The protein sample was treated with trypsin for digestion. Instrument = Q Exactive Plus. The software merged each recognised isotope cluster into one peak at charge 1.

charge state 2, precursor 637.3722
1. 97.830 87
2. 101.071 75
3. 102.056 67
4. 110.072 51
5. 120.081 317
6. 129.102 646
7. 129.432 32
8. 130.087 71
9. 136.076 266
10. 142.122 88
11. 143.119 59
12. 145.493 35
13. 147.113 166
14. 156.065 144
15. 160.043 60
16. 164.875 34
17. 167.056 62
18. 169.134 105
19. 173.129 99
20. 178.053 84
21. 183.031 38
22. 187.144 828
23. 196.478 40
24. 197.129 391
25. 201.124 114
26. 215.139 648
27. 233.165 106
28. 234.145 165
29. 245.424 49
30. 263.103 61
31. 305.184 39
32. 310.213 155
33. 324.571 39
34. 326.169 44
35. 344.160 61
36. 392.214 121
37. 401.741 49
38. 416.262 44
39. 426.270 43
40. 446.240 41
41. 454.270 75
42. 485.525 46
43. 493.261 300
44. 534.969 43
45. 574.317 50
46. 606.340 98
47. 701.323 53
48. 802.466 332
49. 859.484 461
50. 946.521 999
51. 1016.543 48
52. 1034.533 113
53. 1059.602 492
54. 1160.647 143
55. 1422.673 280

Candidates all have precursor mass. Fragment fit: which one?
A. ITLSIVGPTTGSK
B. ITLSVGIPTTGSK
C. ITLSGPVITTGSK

The answer is C. Matches among the b and y ions: 9 for A, 9 for B and 12 for C.

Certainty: high, 99%
What each peak is:
m/z 946.521: y10+
m/z 187.144: a2+
m/z 215.139: b2+
m/z 129.102: y1-H2O+
m/z 1059.602: y11+
m/z 859.484: y9+
m/z 197.129: b2-H2O+
m/z 802.466: y8+
m/z 493.261: y5+
m/z 147.113: y1+
m/z 234.145: y2+
m/z 310.213: b3-H2O+
m/z 1160.647: y12+
m/z 392.214: y4+
m/z 201.124: int. LS
m/z 173.129: int. LS-CO
m/z 606.340: y6+
m/z 454.270: b5-H2O+
m/z 130.087: y1-NH3+
m/z 401.741: y8++